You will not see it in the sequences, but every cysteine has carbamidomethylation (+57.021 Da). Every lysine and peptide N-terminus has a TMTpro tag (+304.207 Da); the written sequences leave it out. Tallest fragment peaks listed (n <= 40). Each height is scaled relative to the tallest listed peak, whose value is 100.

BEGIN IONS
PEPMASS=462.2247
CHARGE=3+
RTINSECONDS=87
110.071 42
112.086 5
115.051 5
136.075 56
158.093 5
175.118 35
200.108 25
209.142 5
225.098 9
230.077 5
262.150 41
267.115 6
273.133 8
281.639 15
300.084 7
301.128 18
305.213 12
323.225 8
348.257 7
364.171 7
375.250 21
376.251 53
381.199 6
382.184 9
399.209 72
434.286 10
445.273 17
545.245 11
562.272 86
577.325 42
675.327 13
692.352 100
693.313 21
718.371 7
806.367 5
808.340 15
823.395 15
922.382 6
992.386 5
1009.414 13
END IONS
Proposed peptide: ASNDMYHSR [99%]
Modifications: only the fixed ones
Precursor mass error: -0.2 ppm
Bond coverage: 8 of 8
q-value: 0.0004
Protein: Cystatin-C (CST3, P01034)
Residues: 63-71
Species: Homo sapiens
Precursor neutral mass: 1383.652 Da
Order taken from the database: none
Ion assignments: 175.118 is y1, 262.150 is y2, 399.209 is y3, 200.108 is y3++, 562.272 is y4, 281.639 is y4++, 693.313 is y5, 808.340 is y6, 922.382 is y7, 1009.414 is y8, 376.251 is b1, 577.325 is b3, 692.352 is b4, 823.395 is b5, 158.093 is y1-NH3, 381.199 is y3-H2O, 382.184 is y3-NH3, 545.245 is y4-NH3, 992.386 is y8-NH3, 445.273 is b2-H2O, 675.327 is b4-NH3, 806.367 is b5-NH3, 348.257 is a1, 225.098 is int. HS, 230.077 is int. ND, 273.133 is int. YH-CO, 301.128 is int. YH, 110.071 is H immonium, 112.086 is R-NH3 immonium, 136.075 is Y immonium, 305.213 is whole tag

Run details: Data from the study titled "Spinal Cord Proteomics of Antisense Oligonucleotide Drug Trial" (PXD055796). Organism of origin: Homo sapiens. Experimental condition: run type: fraction series; material: spinal cord tissue; extract: high-pH reversed-phase peptide fraction; fraction: 49. The protease used was trypsin. The peptide ions were fragmented by HCD; the mass spectrometer was Orbitrap Astral.